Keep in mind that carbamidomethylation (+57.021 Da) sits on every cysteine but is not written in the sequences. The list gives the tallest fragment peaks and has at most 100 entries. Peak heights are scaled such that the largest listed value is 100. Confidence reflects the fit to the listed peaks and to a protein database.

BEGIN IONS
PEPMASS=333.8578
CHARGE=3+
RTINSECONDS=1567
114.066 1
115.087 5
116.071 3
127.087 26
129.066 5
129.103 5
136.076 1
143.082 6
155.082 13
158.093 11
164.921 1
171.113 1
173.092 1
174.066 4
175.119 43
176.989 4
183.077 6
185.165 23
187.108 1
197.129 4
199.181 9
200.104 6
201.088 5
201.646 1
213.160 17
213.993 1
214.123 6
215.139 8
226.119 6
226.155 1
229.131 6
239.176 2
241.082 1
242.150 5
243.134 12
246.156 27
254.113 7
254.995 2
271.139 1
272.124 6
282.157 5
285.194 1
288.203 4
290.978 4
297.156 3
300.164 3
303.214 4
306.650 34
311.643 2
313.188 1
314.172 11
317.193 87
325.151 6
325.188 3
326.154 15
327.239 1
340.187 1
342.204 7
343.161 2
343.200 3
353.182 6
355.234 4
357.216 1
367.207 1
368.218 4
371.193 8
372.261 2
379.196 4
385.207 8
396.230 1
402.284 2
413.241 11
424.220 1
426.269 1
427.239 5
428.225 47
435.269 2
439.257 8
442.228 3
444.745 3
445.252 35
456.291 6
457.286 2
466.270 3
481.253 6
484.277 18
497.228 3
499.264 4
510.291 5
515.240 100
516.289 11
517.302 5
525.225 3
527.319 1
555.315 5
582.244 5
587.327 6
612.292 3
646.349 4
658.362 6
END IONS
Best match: VLEAAAQAAR (prob. 0.99)
Modifications: none
Formula: C42H74N14O14
Error: +0.7 ppm
Cleavages seen: 8 of 9
Protein: Exosome complex component RRP41 (EXOSC4, Q9NPD3)
Organism: Homo sapiens
Observed mass: 998.552 Da
Residues whose order the peaks leave open: V1-L2
Peak labels:
| m/z | ion |
|---|---|
| 115.087 | internal-AA-CO |
| 143.082 | internal-AA |
| 158.093 | y1-NH3 |
| 173.092 | internal-EA-CO |
| 175.119 | y1 |
| 183.077 | internal-EA-H2O |
| 185.165 | a2 |
| 200.104 | internal-AQ |
| 201.088 | internal-EA |
| 213.160 | b2 |
| 215.139 | internal-LE-CO |
| 229.131 | y2-NH3 |
| 243.134 | internal-LE |
| 246.156 | y2 |
| 254.113 | internal-EAA-H2O |
| 271.139 | internal-AAQ |
| 272.124 | internal-EAA |
| 300.164 | y3-NH3 |
| 314.172 | internal-LEA |
| 317.193 | y3 |
| 342.204 | b3 |
| 343.161 | internal-EAAA |
| 385.207 | internal-LEAA |
| 413.241 | b4 |
| 427.239 | y4-H2O |
| 428.225 | y4-NH3 |
| 445.252 | y4 |
| 466.270 | b5-H2O |
| 484.277 | b5 |
| 499.264 | y5-NH3 |
| 516.289 | y5 |
| 527.319 | a6 |
| 555.315 | b6 |
| 587.327 | y6 |
| 658.362 | y7 |

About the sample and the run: The sample was taken from Homo sapiens. Digestion was done with trypsin. Precursor fragmentation: HCD.